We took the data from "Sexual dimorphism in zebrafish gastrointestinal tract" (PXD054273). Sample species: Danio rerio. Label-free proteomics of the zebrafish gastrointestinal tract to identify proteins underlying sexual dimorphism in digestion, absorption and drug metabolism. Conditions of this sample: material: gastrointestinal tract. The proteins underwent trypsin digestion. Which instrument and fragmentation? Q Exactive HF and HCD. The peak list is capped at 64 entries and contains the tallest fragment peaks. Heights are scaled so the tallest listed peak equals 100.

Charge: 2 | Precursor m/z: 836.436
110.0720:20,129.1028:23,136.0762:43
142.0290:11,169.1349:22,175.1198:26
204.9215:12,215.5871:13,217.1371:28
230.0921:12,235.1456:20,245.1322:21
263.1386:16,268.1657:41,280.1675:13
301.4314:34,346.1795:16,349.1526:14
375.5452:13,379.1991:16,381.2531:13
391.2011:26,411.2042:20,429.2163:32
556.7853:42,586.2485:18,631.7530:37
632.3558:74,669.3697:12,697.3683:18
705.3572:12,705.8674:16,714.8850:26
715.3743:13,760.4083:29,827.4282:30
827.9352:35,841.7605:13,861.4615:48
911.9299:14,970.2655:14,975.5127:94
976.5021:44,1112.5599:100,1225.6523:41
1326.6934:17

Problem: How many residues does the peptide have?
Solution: The peptide has 14 residues.

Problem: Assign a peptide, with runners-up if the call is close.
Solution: LMTTLHNTQPNFVR
How sure: 0.99
Next best: none in contention

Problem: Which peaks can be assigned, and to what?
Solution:
  110.0720 imm H
  175.1198 y1
  217.1371 a2
  245.1322 b2
  346.1795 b3
  429.2163 b4-H2O
  556.7853 y9²⁺
  632.3558 y5
  697.3683 b6
  705.8674 y12-NH3²⁺
  760.4083 y6
  827.4282 prec-H2O²⁺
  827.9352 prec-NH3²⁺
  861.4615 y7
  975.5127 y8
  1112.5599 y9
  1225.6523 y10
  1326.6934 y11

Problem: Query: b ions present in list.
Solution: b2, b3 and b6.

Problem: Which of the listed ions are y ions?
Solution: y1, y5, y6, y7, y8, y9, y10 and y11.